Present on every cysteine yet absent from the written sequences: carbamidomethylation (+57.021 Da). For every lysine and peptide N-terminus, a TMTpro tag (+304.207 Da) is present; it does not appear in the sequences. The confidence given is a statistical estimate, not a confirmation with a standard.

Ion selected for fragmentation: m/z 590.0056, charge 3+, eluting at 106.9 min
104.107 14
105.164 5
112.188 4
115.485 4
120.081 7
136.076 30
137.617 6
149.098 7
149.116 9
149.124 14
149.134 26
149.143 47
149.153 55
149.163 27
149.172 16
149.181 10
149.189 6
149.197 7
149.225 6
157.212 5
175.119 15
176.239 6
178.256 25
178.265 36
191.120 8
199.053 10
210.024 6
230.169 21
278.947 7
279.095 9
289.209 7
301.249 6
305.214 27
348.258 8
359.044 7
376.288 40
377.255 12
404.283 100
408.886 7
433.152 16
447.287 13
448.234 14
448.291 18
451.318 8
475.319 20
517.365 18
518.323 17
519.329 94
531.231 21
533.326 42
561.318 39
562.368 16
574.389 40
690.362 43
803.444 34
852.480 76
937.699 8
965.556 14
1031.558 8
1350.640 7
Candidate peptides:
1. VLGYDLLELCLR (confidence 0.99)
Molecular formula: C74[13C]7H135N17[15N]2O22S
Calculated monoisotopic mass: 1766.9925 Da
Error: +1.4 ppm
Matched intensity: 41%
Bonds covered: 10 of 11
From protein: Malonyl-CoA-acyl carrier protein transacylase, mitochondrial (Mcat, Q8R3F5)
Observed mass: 1766.995 Da
Residues whose order the peaks leave open: C10-L11
Annotation: 136.08 immonium Y; 175.12 y_1; 305.21 cleaved tag; 376.29 a_1; 404.28 b_1; 448.23 y_3; 517.37 b_2; 561.32 y_4; 574.39 b_3; 690.36 y_5; 803.44 y_6; 852.48 b_5; 965.56 b_6; 1031.56 y_8

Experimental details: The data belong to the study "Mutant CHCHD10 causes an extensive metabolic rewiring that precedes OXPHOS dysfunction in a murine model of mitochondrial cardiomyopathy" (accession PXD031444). Organism of origin: Mus musculus. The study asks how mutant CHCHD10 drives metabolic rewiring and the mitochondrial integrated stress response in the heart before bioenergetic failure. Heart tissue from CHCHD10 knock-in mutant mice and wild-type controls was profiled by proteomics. The sample: material: heart. enzyme=trypsin. Setup: Orbitrap Fusion Lumos, HCD.